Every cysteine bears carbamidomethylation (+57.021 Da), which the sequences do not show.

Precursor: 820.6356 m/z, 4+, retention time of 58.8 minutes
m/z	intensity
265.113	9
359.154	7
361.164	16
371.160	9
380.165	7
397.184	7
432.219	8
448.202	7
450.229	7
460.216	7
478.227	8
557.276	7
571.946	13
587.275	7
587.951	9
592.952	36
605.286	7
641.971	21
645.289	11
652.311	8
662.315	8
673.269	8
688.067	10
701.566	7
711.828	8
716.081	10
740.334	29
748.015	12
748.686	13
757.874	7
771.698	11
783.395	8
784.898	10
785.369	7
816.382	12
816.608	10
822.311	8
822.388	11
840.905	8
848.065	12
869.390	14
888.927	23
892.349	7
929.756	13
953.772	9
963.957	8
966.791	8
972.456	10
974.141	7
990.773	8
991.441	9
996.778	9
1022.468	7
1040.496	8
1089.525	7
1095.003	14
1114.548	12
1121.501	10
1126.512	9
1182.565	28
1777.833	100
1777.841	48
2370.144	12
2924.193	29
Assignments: y10^2 = 557.276 | y13^2 = 711.828 | y14^2 = 740.334 | y17^2 = 888.927 | y17^3 = 592.952 | y18^3 = 641.971 | b5 = 478.227 | b11 = 1126.512 | b5-H2O = 460.216 | b10-NH3 = 1022.468 | p-NH3^4 = 816.382
Ranking:
- LGGSYFNQTASTEFPTVGGHDAM(+15.99)DRTYVGGK (prob. 0.60)
Neutral mass: 3278.513 Da

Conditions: organism=Flavobacterium johnsoniae. Sample conditions: medium: CYE medium. Enzyme used for proteolysis: trypsin. Instrument for these spectra: timsTOF Pro.